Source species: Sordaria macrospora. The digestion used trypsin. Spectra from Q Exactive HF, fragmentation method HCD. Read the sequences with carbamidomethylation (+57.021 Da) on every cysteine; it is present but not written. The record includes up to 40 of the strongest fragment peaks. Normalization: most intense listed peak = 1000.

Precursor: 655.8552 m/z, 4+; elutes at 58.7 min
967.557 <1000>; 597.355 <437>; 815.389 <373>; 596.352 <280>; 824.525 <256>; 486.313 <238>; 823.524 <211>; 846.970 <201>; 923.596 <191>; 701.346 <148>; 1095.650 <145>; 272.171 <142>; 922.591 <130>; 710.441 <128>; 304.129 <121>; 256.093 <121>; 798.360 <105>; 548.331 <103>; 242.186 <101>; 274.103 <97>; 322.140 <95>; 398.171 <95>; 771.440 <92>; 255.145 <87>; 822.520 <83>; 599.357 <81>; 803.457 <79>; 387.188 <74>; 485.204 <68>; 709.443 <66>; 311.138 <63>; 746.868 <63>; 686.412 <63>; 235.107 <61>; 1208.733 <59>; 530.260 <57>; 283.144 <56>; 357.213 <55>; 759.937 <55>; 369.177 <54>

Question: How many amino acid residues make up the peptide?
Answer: It has 23 residues.

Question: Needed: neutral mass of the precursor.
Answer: 2619.392 Da, which is the difference m/z − 1.00728 multiplied by 4.

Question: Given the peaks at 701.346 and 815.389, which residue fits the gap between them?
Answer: The interval measures 114.043 and matches asparagine (N), residue mass 114.043.

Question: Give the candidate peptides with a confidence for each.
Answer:
- KVEESQNISSFYLKPVDGITLPR: 99%

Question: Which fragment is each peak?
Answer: [(272.17, "y2"), (771.44, "y7"), (967.56, "y9"), (1095.65, "y10"), (548.33, "y10 2+"), (1208.73, "y11"), (759.94, "y13 2+"), (803.46, "y14 2+"), (846.97, "y15 2+"), (357.21, "b3"), (701.35, "b6"), (815.39, "b7"), (255.15, "y2-NH3"), (596.35, "y11-NH3 2+"), (798.36, "b7-NH3"), (235.11, "int(SF)"), (242.19, "int(LK)"), (283.14, "int(FY-CO)"), (304.13, "int(SSF-H2O)"), (311.14, "int(FY)"), (322.14, "int(SSF)"), (369.18, "int(PVDG)"), (387.19, "int(DGIT)"), (398.17, "int(SFY)"), (485.20, "int(SSFY)")]

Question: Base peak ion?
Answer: That peak, m/z 967.557, is y9: the last 9 residues (PVDGITLPR), charge 1+.